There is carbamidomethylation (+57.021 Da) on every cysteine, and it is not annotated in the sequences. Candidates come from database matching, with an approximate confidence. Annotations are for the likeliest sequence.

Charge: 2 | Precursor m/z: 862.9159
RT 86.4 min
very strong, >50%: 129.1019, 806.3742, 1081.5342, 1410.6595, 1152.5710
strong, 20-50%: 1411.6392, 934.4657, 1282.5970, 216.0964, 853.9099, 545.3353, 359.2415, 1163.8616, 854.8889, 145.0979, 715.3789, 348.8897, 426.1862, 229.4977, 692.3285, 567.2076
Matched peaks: 806.3742 is y7, 1081.5342 is y9, 1410.6595 is y12, 1152.5710 is y10, 934.4657 is y8, 216.0964 is b3, 853.9099 is precursor-18^2, 359.2415 is y3, 426.1862 is b5-18, 692.3285 is y6
Peptide matches:
1. GGTVEEAFKNSMDLAR (prob. 99%)
Modifications: none
Formula: C72H117N21O26S
Precursor mass error: -1.6 ppm
Matched intensity: 55%
Bonds covered: 8 of 15
Residues the ladder does not order: G1-T3, S11-D13, L14-R16

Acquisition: The sample under study is from Bacillus atrophaeus ATCC 9372. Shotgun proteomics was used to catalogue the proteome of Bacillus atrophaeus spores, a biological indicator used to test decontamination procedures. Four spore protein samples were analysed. Conditions of this sample: strain: ATCC 9372; material: spores; extract: SDS-PAGE single band, trypsin digest. Digestion: trypsin. Recorded on Q Exactive HF.